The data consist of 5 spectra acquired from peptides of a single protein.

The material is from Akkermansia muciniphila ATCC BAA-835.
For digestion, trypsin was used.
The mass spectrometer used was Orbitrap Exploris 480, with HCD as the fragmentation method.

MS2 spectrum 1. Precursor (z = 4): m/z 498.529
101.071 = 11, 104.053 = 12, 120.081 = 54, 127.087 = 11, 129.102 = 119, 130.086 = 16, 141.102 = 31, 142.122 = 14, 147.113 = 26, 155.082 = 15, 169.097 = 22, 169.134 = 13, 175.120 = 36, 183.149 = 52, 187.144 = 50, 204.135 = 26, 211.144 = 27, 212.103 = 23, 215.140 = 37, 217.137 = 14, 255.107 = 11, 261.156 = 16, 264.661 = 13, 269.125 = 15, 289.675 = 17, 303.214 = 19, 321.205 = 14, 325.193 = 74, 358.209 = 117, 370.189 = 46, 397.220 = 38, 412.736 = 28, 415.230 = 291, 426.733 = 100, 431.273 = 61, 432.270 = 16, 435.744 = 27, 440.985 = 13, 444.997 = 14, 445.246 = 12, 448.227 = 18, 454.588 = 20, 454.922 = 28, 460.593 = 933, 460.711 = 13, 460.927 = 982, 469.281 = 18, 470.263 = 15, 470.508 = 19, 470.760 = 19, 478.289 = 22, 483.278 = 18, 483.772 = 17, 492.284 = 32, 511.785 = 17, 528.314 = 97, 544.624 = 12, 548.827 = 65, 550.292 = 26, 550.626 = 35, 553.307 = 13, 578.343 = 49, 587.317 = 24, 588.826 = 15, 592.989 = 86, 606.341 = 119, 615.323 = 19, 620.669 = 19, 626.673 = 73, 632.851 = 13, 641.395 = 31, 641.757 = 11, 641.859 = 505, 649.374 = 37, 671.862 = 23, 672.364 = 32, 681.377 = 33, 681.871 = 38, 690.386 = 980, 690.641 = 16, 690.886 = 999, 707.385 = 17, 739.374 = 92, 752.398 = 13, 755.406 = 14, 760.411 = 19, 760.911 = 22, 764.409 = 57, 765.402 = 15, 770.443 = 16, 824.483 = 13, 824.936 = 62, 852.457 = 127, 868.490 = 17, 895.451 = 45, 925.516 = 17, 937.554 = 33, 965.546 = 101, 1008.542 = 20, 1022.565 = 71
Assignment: LTKEQRQVLMDAFQKR, confident
Peak identities: 175.120 = y1, 303.214 = y2, 431.273 = y3, 578.343 = y4, 289.675 = y4++, 649.374 = y5, 325.193 = y5++, 764.409 = y6, 895.451 = y7, 448.227 = y7++, 1008.542 = y8, 760.411 = y12++, 824.936 = y13++, 550.292 = y13+++, 592.989 = y14+++, 444.997 = y14++++, 626.673 = y15+++, 215.140 = b2, 492.284 = b8++, 548.827 = b9++, 671.862 = b11++, 707.385 = b12++, 965.546 = b8-H2O, 483.278 = b8-H2O++, 483.772 = b8-NH3++, 187.144 = a2, 101.071 = Q immonium, 104.053 = M immonium, 120.081 = F immonium, 445.246 = y14++++ iso1, 550.626 = y13+++ iso1, 672.364 = b11++ iso1, 760.911 = y12++ iso1
Apparently also in the isolation window: IPADRIGELIGPGGK [z=3] - 147.113 = y1, 204.135 = y2, 211.144 = b2, 261.156 = y3, 358.209 = y4, 415.230 = y5, 528.314 = y6, 553.307 = b5, 641.395 = y7, 770.443 = y8, 852.457 = b8

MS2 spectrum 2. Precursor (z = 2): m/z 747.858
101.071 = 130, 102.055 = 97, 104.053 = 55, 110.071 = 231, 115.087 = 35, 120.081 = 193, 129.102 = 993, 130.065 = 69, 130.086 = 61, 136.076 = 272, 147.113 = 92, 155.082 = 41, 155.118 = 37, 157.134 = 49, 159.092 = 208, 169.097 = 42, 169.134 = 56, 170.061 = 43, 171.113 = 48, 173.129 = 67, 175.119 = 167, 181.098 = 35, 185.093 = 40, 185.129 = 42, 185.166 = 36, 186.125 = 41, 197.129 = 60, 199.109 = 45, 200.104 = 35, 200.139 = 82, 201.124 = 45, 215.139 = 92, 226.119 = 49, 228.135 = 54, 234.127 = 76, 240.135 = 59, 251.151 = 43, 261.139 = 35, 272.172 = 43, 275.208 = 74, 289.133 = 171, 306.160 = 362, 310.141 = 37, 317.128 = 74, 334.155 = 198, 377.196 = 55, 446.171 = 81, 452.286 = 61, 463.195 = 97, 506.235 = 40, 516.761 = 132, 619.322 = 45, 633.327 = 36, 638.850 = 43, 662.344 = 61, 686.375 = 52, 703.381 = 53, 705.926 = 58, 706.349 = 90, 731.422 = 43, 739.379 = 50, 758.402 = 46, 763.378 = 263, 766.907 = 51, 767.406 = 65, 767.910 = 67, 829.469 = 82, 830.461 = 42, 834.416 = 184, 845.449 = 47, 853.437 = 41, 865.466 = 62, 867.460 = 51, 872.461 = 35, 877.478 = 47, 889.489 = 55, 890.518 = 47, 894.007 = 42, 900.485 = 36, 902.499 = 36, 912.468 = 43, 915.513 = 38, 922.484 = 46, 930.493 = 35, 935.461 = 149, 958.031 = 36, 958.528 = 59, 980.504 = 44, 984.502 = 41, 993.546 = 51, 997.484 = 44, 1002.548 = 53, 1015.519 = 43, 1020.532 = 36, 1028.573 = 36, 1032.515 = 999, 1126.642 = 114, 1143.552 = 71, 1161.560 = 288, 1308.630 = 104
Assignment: WFEPTAGSLEAMR, confident
Peak identities: 175.119 = y1, 306.160 = y2, 377.196 = y3, 506.235 = y4, 619.322 = y5, 706.349 = y6, 763.378 = y7, 834.416 = y8, 935.461 = y9, 1032.515 = y10, 516.761 = y10++, 1161.560 = y11, 1308.630 = y12, 334.155 = b2, 463.195 = b3, 289.133 = y2-NH3, 1143.552 = y11-H2O, 171.113 = PT-CO internal, 173.129 = SL-CO internal, 181.098 = PT-H2O internal, 199.109 = PT internal, 201.124 = SL internal, 102.055 = E immonium, 104.053 = M immonium, 120.081 = F immonium, 159.092 = W immonium

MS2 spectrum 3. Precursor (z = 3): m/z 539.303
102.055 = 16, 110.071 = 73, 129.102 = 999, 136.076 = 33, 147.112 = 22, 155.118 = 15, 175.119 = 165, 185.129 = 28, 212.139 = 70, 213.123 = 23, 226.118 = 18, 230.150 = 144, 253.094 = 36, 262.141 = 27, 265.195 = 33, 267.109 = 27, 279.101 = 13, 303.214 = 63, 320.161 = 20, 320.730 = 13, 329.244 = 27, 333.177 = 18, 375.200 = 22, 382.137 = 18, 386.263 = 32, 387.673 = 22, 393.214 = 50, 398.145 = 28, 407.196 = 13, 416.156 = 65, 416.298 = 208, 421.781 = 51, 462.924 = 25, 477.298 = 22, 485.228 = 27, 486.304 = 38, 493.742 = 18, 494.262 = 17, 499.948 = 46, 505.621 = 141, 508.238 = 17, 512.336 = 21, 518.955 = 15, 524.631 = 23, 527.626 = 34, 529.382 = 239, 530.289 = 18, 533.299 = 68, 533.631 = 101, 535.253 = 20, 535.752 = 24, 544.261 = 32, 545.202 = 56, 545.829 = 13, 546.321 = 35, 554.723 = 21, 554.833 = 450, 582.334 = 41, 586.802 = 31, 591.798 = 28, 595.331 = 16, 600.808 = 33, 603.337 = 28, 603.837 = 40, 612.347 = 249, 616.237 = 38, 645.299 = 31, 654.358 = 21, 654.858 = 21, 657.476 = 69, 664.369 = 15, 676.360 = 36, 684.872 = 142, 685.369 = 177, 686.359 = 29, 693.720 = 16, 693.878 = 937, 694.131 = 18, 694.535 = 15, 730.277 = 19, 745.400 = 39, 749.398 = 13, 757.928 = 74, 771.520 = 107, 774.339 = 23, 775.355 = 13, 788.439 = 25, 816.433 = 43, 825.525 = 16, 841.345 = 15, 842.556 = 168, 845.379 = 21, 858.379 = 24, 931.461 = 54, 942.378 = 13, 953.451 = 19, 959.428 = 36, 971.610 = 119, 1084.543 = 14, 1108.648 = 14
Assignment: TKYDHEANKLLKR, confident
Peak identities: 175.119 = y1, 303.214 = y2, 416.298 = y3, 529.382 = y4, 265.195 = y4++, 657.476 = y5, 329.244 = y5++, 771.520 = y6, 386.263 = y6++, 842.556 = y7, 421.781 = y7++, 486.304 = y8++, 554.833 = y9++, 612.347 = y10++, 693.878 = y11++, 462.924 = y11+++, 757.928 = y12++, 505.621 = y12+++, 230.150 = b2, 393.214 = b3, 508.238 = b4, 645.299 = b5, 774.339 = b6, 387.673 = b6++, 845.379 = b7, 959.428 = b8, 544.261 = b9++, 600.808 = b10++, 320.730 = y5-NH3++, 825.525 = y7-NH3, 477.298 = y8-H2O++, 545.829 = y9-H2O++, 546.321 = y9-NH3++, 603.337 = y10-H2O++, 603.837 = y10-NH3++, 684.872 = y11-H2O++, 685.369 = y11-NH3++, 212.139 = b2-H2O, 213.123 = b2-NH3, 375.200 = b3-H2O, 535.253 = b9-H2O++, 535.752 = b9-NH3++, 591.798 = b10-H2O++, 533.299 = prec-H2O+++, 533.631 = prec-NH3+++, 253.094 = DH internal, 267.109 = HE internal, 382.137 = DHE internal, 407.196 = KYD internal, 416.156 = YDH internal, 545.202 = YDHE internal, 102.055 = E immonium, 110.071 = H immonium, 136.076 = Y immonium

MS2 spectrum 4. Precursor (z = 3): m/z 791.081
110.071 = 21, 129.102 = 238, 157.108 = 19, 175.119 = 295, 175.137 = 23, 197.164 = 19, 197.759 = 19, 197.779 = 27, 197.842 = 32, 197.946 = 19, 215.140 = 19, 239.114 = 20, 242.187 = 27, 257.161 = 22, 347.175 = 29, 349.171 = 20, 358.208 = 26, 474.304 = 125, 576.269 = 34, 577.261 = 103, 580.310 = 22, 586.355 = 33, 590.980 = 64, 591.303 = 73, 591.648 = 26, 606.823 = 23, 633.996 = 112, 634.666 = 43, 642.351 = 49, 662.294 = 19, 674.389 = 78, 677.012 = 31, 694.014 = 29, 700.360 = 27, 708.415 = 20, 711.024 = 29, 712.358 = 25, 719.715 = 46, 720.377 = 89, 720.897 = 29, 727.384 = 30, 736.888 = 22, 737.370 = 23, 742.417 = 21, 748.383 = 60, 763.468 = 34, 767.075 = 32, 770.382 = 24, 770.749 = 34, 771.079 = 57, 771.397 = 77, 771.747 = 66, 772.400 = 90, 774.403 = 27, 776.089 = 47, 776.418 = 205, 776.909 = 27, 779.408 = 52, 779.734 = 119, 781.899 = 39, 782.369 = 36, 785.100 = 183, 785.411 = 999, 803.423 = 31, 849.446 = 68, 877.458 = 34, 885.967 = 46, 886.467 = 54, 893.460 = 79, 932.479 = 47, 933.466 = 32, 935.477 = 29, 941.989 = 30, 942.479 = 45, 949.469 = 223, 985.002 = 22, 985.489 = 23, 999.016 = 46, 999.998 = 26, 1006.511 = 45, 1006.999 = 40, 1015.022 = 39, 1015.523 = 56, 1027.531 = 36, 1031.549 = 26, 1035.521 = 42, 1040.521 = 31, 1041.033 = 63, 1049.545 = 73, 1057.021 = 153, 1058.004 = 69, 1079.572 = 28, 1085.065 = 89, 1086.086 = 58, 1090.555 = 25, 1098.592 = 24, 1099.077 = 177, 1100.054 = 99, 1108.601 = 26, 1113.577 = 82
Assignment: KLTEEARAAQNAREEAEVTVR, confident
Peak identities: 175.119 = y1, 474.304 = y4, 674.389 = y6, 803.423 = y7, 932.479 = y8, 580.310 = y10++, 736.888 = y13++, 772.400 = y14++, 885.967 = y16++, 1015.022 = y18++, 677.012 = y18+++, 748.383 = y20+++, 242.187 = b2, 1098.592 = b10, 606.823 = b11++, 642.351 = b12++, 720.377 = b13++, 849.446 = b15++, 949.469 = b17++, 999.016 = b18++, 1049.545 = b19++, 1099.077 = b20++, 157.108 = y1-H2O, 257.161 = y2-NH3, 358.208 = y3-NH3, 877.458 = y16-NH3++, 941.989 = y17-NH3++, 1006.511 = y18-NH3++, 1057.021 = y19-NH3++, 1113.577 = y20-NH3++, 1040.521 = b19-H2O++, 1041.033 = b19-NH3++, 1090.555 = b20-NH3++, 785.411 = prec-NH3+++, 215.140 = LT internal, 886.467 = y16++ iso1, 1015.523 = y18++ iso1

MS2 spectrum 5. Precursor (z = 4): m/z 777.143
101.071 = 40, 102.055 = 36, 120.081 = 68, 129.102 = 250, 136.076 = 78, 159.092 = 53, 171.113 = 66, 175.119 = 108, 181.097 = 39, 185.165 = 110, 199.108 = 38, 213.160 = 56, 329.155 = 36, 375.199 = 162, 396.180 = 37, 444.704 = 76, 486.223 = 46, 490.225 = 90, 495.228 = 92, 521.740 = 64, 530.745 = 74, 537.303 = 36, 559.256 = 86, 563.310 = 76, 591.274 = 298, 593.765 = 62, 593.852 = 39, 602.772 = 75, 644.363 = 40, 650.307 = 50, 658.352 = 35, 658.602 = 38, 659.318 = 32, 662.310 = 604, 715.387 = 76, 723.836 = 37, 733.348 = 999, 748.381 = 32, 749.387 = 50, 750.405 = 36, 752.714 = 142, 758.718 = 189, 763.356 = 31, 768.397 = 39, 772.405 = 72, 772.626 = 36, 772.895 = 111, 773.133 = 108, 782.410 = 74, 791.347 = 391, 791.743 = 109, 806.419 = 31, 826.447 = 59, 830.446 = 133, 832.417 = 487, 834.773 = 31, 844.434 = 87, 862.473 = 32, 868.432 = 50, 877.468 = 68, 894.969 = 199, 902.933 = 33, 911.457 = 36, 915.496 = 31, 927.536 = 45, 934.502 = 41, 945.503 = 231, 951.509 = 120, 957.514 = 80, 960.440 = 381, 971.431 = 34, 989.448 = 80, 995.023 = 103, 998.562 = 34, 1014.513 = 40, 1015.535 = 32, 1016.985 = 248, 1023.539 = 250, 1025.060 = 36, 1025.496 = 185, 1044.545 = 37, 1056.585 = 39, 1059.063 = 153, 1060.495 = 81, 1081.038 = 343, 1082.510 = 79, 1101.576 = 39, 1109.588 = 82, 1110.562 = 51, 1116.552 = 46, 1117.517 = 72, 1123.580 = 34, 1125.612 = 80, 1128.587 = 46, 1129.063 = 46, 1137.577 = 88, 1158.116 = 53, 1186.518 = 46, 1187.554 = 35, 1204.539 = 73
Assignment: GDRWFEPTAGSLEAMRDLKLVAATDAER, confident
Peak identities: 175.119 = y1, 375.199 = y3, 490.225 = y4, 591.274 = y5, 733.348 = y7, 832.417 = y8, 945.503 = y9, 537.303 = y10++, 593.852 = y11++, 830.446 = y15++, 894.969 = y16++, 951.509 = y17++, 995.023 = y18++, 1023.539 = y19++, 1059.063 = y20++, 1109.588 = y21++, 1158.116 = y22++, 772.405 = y22+++, 329.155 = b3, 662.310 = b5, 791.347 = b6, 396.180 = b6++, 444.704 = b7++, 989.448 = b8, 495.228 = b8++, 1060.495 = b9, 530.745 = b9++, 1117.517 = b10, 559.256 = b10++, 1204.539 = b11, 602.772 = b11++, 659.318 = b12++, 723.836 = b13++, 902.933 = b16++, 960.440 = b17++, 1016.985 = b18++, 1081.038 = b19++, 1137.577 = b20++, 758.718 = b20+++, 791.743 = b21+++, 1056.585 = y10-NH3, 971.431 = b8-H2O, 486.223 = b8-H2O++, 521.740 = b9-H2O++, 1186.518 = b11-H2O, 593.765 = b11-H2O++, 650.307 = b12-H2O++, 1129.063 = b20-NH3++, 763.356 = a6, 772.895 = prec-NH3++++, 171.113 = VA internal, 181.097 = PT-H2O internal, 185.165 = LV-CO internal, 199.108 = PT internal, 213.160 = LV internal, 102.055 = E immonium, 120.081 = F immonium, 159.092 = W immonium

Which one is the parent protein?
Uncharacterized protein (Amuc_1473, B2UL22).

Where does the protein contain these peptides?
KLTEEARAAQNAREEAEVTVR (132-152), TKYDHEANKLLKR (153-165), LTKEQRQVLMDAFQKR (243-258), GDRWFEPTAGSLEAMRDLKLVAATDAER (284-311), WFEPTAGSLEAMR (287-299).

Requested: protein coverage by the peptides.
78 of 408 residues covered (19%).